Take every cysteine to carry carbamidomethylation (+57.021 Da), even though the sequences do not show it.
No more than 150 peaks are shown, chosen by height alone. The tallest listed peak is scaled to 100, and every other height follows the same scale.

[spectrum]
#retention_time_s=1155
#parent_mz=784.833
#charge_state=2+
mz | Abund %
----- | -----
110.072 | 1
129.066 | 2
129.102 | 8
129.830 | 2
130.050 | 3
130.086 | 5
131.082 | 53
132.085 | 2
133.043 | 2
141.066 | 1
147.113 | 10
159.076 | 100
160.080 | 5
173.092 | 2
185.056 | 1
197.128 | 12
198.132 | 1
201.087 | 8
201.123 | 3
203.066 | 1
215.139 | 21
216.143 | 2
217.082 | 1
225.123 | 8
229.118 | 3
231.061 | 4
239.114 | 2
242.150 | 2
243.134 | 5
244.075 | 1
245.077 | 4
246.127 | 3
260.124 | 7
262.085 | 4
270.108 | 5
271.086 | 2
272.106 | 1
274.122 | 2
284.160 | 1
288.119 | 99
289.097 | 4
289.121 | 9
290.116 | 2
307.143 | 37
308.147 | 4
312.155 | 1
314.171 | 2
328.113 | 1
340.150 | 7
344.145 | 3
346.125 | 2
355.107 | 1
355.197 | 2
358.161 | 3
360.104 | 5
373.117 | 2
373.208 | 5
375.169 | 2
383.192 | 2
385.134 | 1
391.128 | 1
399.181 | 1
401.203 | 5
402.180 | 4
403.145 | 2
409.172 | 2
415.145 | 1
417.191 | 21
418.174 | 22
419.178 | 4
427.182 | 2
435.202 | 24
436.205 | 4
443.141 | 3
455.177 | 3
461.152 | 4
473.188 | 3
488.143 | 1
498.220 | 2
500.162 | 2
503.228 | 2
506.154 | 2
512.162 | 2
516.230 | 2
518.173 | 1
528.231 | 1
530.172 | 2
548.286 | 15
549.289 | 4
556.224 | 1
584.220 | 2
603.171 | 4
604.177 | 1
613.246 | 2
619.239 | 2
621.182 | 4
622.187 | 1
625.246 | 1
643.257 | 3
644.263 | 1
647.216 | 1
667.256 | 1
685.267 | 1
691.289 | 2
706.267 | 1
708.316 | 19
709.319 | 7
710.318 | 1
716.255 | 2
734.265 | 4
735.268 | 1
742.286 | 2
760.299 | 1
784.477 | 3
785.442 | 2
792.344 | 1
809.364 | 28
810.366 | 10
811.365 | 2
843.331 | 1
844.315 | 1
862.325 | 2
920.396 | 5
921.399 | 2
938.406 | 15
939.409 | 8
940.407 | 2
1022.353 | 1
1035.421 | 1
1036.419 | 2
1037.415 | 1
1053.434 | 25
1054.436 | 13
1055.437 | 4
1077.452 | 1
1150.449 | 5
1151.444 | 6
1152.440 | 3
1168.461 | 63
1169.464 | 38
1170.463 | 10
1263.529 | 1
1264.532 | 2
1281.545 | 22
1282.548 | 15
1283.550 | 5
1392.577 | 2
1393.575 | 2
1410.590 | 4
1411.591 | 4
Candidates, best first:
1. SAEIDDETCIQCK [0.99]
Chemical formula: C61H101N17O27S2
Theoretical neutral mass: 1567.6494 Da
Share of listed intensity explained: 90%
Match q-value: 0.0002
Neutral mass: 1567.651 Da
Residues the ladder does not order: S1-A2
Labelled peaks:
y(1)-H2O: 129.102
y(1)-NH3: 130.086
a(2): 131.082
a(2) 13C: 132.085
imm C(cam): 133.043
b(2)-H2O: 141.066
y(1): 147.113
b(2): 159.076
b(2) 13C: 160.080
internal AE-CO: 173.092
internal AE: 201.087
internal ID-CO: 201.123
internal DD-CO: 203.066
internal EI-CO: 215.139
internal EI-CO 13C: 216.143
internal DE-CO: 217.082
internal EI-H2O: 225.123
internal ID: 229.118
internal DD: 231.061
internal IQ: 242.150
internal EI: 243.134
internal TC-H2O: 244.075
internal DE: 245.077
internal CI-CO: 246.127
a(3): 260.124
internal TC: 262.085
b(3)-H2O: 270.108
internal CI: 274.122
b(3): 288.119
internal QC: 289.097
b(3) 13C: 289.121
y(2)-NH3: 290.116
y(2): 307.143
y(2) 13C: 308.147
internal AEI: 314.171
internal DET-H2O: 328.113
internal EID-H2O: 340.150
internal IDD: 344.145
internal DET: 346.125
internal EID: 358.161
internal DDE: 360.104
internal ETC-H2O: 373.117
a(4): 373.208
internal TCI: 375.169
b(4)-H2O: 383.192
internal ETC: 391.128
b(4): 401.203
internal CIQ: 402.180
y(3)-H2O: 417.191
y(3)-NH3: 418.174
y(3)-NH3 13C: 419.178
y(3): 435.202
y(3) 13C: 436.205
internal DDET: 461.152
internal EIDD: 473.188
b(5)-H2O: 498.220
internal TCIQ: 503.228
internal DETC: 506.154
b(5): 516.230
y(4): 548.286
y(4) 13C: 549.289
b(6)-H2O: 613.246
y(5)-NH3: 691.289
y(5): 708.316
y(5) 13C: 709.319
y(5) 13C2: 710.318
b(7)-H2O: 742.286
b(7): 760.299
y(6)-NH3: 792.344
y(6): 809.364
y(6) 13C: 810.366
y(6) 13C2: 811.365
b(8)-H2O: 843.331
y(7)-H2O: 920.396
y(7)-H2O 13C: 921.399
y(7): 938.406
y(7) 13C: 939.409
y(7) 13C2: 940.407
y(8)-H2O: 1035.421
y(8): 1053.434
y(8) 13C: 1054.436
y(8) 13C2: 1055.437
y(9)-H2O: 1150.449
y(9)-NH3: 1151.444
y(9)-NH3 13C: 1152.440
y(9): 1168.461
y(9) 13C: 1169.464
y(9) 13C2: 1170.463
y(10)-H2O: 1263.529
y(10)-H2O 13C: 1264.532
y(10): 1281.545
y(10) 13C: 1282.548
y(10) 13C2: 1283.550
y(11)-H2O: 1392.577
y(11)-H2O 13C: 1393.575
y(11): 1410.590
y(11) 13C: 1411.591

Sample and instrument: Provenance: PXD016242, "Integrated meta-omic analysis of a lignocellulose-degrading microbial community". The sample: organism: SEM1b microbial consortium (Ruminiclostridium thermocellum, Coprothermobacter proteolyticus, Methanothermobacter thermautotrophicus and others); material: cells from culture; medium: spruce cellulose medium; time: 23 h. The peptides come from proteins digested with trypsin. Spectra from Q Exactive, fragmentation method HCD.